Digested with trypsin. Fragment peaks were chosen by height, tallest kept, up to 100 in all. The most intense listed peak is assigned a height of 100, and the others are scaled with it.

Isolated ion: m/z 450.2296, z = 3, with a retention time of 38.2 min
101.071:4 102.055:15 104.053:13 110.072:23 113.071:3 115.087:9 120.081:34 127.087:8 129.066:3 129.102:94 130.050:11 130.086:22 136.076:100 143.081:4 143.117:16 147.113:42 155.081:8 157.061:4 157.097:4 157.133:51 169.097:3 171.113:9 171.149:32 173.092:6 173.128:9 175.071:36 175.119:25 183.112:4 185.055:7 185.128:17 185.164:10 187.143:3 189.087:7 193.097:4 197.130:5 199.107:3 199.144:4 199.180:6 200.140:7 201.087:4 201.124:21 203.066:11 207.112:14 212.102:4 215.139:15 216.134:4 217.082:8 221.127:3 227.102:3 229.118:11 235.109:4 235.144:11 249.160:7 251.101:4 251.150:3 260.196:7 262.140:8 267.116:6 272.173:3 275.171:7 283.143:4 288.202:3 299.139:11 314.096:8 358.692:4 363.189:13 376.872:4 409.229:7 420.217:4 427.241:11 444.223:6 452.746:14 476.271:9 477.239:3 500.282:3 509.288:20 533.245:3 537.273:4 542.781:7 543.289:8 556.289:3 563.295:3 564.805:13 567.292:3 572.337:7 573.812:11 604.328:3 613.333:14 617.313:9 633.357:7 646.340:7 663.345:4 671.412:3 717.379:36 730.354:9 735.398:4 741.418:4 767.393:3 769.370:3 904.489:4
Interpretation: DSEIYKHLTDK (confident, 99%)
Mods: none | Formula: C59H93N15O21 | Theoretical neutral mass: 1347.6670 Da | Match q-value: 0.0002 | Precursor neutral mass: 1347.667 Da
Ion assignments:
147.113 y(1) +K
262.140 y(2) +D
363.189 y(3) +T
476.271 y(4) +L
613.333 y(5) +H
741.418 y(6) +K
904.489 y(7) +Y
452.746 y(7)²⁺
509.288 y(8)²⁺ +I
573.812 y(9)²⁺ +E
203.066 b(2) +DS
129.102 y(1)-H2O
130.086 y(1)-NH3
173.092 y(3)-H2O²⁺
500.282 y(8)-H2O²⁺
564.805 y(9)-H2O²⁺
185.055 b(2)-H2O
314.096 b(3)-H2O
175.071 a(2)
444.223 precursor-H2O³⁺
102.055 Imm-E
110.072 Imm-H
136.076 Imm-Y